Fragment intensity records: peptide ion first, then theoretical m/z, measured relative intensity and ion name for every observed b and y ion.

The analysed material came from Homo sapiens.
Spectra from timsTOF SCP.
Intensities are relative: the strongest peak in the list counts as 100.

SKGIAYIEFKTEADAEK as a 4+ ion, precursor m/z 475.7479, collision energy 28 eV
  273.1557 ... 47 <b3+>
  276.1554 ... 93 <y2+>
  347.1925 ... 47 <y3+>
  446.2245 ... 95 <y8++>
  457.2769 ... 56 <b5+>
  462.2195 ... 58 <y4+>
  519.7587 ... 89 <y9++>
  533.2566 ... 69 <y5+>
  584.2800 ... 88 <y10++>
  620.3402 ... 100 <b6+>
  640.8221 ... 69 <y11++>
  662.2991 ... 27 <y6+>
  722.3538 ... 94 <y12++>
  733.4243 ... 47 <b7+>
  763.3469 ... 46 <y7+>
  891.4418 ... 84 <y8+>

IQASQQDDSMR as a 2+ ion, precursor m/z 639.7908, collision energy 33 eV
  242.1499 ... 53 <b2+>
  313.1870 ... 100 <b3+>
  393.1915 ... 34 <y3+>
  400.2191 ... 49 <b4+>
  508.2184 ... 32 <y4+>
  623.2454 ... 52 <y5+>
  751.3040 ... 56 <y6+>
  879.3625 ... 35 <y7+>
  966.3945 ... 54 <y8+>
  1037.4316 ... 40 <y9+>
  1165.4902 ... 12 <y10+>

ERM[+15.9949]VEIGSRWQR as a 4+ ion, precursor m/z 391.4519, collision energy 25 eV
  286.1510 ... 39 <b2+>
  303.1775 ... 35 <y2+>
  323.1826 ... 41 <y4++>
  395.2094 ... 78 <y6++>
  433.1864 ... 71 <b3+>
  451.7514 ... 100 <y7++>
  489.2568 ... 41 <y3+>
  516.2727 ... 39 <y8++>
  532.2548 ... 43 <b4+>
  639.3246 ... 40 <y10++>
  661.2974 ... 29 <b5+>